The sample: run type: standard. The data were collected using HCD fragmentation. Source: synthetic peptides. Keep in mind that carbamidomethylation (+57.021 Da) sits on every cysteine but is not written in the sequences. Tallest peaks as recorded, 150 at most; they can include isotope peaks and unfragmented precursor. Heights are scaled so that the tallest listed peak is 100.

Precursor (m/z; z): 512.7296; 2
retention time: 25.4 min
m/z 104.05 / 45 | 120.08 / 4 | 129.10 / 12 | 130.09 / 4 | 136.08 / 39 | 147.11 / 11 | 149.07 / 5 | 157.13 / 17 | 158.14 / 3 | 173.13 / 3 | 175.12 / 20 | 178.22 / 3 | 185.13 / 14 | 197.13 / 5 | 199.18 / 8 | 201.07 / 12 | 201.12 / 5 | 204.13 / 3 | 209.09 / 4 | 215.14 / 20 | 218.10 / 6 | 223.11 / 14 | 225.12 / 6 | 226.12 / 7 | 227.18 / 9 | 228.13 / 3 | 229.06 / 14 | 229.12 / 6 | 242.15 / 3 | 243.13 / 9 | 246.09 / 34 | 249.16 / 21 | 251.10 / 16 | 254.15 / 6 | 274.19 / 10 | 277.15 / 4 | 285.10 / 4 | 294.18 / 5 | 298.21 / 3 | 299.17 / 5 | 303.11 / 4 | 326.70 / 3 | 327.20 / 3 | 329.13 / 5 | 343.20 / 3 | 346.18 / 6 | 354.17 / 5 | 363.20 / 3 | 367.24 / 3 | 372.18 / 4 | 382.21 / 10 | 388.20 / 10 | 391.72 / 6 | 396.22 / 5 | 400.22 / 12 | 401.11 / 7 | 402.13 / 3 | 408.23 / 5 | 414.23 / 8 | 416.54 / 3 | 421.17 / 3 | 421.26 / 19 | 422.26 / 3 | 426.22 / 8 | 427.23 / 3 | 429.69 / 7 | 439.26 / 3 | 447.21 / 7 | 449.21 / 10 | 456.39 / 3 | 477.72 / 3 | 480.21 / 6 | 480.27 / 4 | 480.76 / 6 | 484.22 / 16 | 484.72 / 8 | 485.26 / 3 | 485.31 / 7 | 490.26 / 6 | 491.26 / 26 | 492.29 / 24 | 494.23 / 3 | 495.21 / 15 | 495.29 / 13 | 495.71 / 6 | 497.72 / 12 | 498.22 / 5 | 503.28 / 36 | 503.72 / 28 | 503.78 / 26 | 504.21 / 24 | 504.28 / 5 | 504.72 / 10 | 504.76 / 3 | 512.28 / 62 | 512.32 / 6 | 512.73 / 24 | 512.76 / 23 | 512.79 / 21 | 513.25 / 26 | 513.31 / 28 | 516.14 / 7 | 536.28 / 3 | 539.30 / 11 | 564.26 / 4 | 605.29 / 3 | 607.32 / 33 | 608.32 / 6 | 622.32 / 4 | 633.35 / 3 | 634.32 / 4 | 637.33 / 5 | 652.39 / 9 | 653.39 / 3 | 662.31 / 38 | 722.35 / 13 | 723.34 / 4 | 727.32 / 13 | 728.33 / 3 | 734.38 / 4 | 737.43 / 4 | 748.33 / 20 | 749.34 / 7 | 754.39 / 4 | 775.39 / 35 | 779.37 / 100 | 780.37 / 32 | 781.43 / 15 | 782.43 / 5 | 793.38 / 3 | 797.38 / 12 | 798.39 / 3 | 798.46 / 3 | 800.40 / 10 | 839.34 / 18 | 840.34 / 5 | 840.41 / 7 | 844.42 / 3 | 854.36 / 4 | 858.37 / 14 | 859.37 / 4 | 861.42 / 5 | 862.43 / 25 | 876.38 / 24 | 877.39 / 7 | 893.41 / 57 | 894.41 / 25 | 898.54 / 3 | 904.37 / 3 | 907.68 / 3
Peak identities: [(104.05, "immonium M"), (120.08, "immonium F"), (175.12, "y1"), (218.10, "a2"), (229.06, "b2-NH3"), (246.09, "b2"), (274.19, "y2"), (285.10, "b3-H2O"), (303.11, "b3"), (401.11, "b4-NH3"), (421.26, "y3"), (422.26, "y3 M+1"), (447.21, "y8++"), (492.29, "y4"), (503.72, "precursor-H2O++"), (504.21, "precursor-NH3++"), (504.72, "precursor-NH3++ M+1"), (512.73, "precursor++"), (516.14, "b5-NH3"), (607.32, "y5"), (608.32, "y5 M+1"), (722.35, "y6"), (723.34, "y6 M+1"), (779.37, "y7"), (780.37, "y7 M+1"), (876.38, "y8-NH3"), (877.39, "y8-NH3 M+1"), (893.41, "y8"), (894.41, "y8 M+1")]
Ranking:
#1 MNGDDAFVR	very high, 99%
Error: +0.3 ppm
Matched intensity: 35%
Backbone bonds with an ion: 8 of 8
Precursor neutral mass: 1023.445 Da
Order not fixed by the main ion series: none